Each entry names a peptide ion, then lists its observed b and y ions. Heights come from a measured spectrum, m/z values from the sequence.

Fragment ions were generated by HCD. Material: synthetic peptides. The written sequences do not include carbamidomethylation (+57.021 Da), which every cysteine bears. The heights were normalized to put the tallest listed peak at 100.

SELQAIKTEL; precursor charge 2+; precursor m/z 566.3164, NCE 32
132.10 17 y1
217.08 100 b2
261.14 2 y2
330.17 20 b3
362.19 6 y3
401.74 3 y7^2
458.22 5 b4
458.28 2 y8^2
490.29 48 y4
529.26 16 b5
603.37 19 y5
642.35 3 b6
674.41 44 y6
802.47 17 y7
871.49 8 b8
915.55 13 y8
1000.53 4 b9

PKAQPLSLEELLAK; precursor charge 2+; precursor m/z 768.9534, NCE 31
147.11 49 y1
218.15 31 y2
226.15 51 b2
297.19 28 b3
331.23 5 y3
425.25 36 b4
547.30 8 b10^2
660.38 8 b12^2
720.43 19 y13^2
902.52 8 y8
1093.59 16 b10
1112.66 100 y10
1206.67 16 b11
1311.75 50 y12
1319.76 7 b12
1390.79 6 b13

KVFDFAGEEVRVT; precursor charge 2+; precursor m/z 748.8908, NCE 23
120.07 4 y1
228.17 50 b2
375.24 44 y3
375.24 44 b3
474.30 45 y4
490.27 88 b4
603.35 21 y5
635.31 6 y11^2
637.33 28 b5
639.83 43 b11^2
684.84 8 y12^2
689.36 100 b12^2
708.37 40 b6
732.39 12 y6
765.39 7 b7
789.41 79 y7
860.45 62 y8
894.44 11 b8
1007.52 67 y9
1023.48 19 b9
1122.54 37 y10
1122.55 37 b10
1269.61 65 y11
1368.68 16 y12

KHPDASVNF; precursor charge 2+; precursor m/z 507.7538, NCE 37
166.09 100 y1
239.62 1 b4^2
266.16 90 b2
275.14 3 b5^2
280.13 40 y2
318.66 13 b6^2
368.19 4 b7^2
379.20 2 y3
478.24 11 b4
549.28 21 b5
636.31 75 b6
735.38 35 b7
749.35 2 y7
849.42 13 b8

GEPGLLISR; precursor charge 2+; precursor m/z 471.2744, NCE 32
175.12 3 y1
187.07 10 b2
244.66 1 y4^2
262.15 6 y2
301.21 1 y5^2
341.15 1 b4
375.24 18 y3
378.24 100 y7^2
454.23 1 b5
488.32 28 y4
567.31 1 b6
601.40 16 y5
658.42 46 y6
755.48 42 y7

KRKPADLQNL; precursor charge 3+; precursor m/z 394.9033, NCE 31
132.10 18 y1
246.14 4 y2
285.20 6 b2
291.20 5 b5^2
348.71 53 b6^2
405.25 100 b7^2
413.30 6 b3
469.28 41 b8^2
526.30 16 b9^2
581.39 11 b5
696.42 39 b6
809.50 11 b7
937.56 4 b8

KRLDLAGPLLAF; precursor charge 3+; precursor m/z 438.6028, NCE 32
166.09 100 y1
237.12 23 y2
257.16 1 b4^2
377.73 9 b7^2
426.26 50 b8^2
482.80 31 b9^2
513.31 8 b4
539.34 5 b10^2
626.40 9 b5
697.44 14 b6
754.46 34 b7
851.51 2 b8
964.59 27 b9